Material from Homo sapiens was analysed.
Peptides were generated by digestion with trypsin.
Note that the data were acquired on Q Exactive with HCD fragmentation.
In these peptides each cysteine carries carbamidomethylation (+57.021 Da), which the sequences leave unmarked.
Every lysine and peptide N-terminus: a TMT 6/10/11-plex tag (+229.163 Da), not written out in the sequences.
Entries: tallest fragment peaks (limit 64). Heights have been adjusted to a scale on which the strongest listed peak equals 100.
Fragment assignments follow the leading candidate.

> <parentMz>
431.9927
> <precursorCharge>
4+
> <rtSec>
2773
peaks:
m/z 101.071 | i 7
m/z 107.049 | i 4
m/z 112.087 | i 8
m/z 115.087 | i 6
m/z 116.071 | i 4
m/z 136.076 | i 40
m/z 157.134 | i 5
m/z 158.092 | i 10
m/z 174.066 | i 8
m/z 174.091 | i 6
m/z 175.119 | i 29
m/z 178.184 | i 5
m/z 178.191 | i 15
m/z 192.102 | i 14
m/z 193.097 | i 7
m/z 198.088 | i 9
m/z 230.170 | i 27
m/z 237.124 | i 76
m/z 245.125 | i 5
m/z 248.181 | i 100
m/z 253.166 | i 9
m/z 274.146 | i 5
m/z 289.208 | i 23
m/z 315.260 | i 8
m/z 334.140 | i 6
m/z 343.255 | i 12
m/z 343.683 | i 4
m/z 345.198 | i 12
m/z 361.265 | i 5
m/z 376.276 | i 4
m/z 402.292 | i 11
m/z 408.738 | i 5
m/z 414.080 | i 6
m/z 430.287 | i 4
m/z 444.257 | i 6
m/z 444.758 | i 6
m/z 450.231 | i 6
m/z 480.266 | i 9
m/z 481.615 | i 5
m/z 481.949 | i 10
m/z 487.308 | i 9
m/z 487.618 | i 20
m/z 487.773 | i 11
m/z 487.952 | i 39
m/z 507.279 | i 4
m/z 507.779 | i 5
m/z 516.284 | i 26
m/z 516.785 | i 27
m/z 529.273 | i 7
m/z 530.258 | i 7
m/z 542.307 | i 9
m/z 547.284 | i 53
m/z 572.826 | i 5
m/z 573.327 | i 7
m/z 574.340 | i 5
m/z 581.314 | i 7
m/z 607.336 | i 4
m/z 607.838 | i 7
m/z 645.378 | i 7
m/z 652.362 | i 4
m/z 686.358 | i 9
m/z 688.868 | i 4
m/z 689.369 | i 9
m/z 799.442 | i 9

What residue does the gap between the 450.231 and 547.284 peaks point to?
The residue mass of proline (P) is 97.053, which matches the gap of 97.053.

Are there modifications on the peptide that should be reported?
No, none.

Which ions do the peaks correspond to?
547.284  y5
136.076  immonium Y
175.119  y1
516.785  y10++ isotope
230.170  cleaved tag
516.284  y10++
487.773  y9++
158.092  y1-NH3
686.358  y6-NH3
799.442  y7-NH3
112.087  immonium R-NH3
581.314  b3
573.327  y11++ isotope
530.258  y5-NH3
529.273  y5-H2O
444.758  y8++ isotope
450.231  y4
444.257  y8++
572.826  y11++
408.738  y7++
274.146  y5++
245.125  y2-NH3
607.336  y12-H2O++
688.868  y13-H2O++
343.683  y6-NH3++
507.279  y10-H2O++

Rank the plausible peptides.
TYSLGSALRPSTSR, 0.99

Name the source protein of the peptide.
Vimentin (VIM, P08670), residues 37 to 50.

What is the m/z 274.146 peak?
That's y5++ at m/z 274.146, in other words the last 5 residues (PSTSR), charge 2+.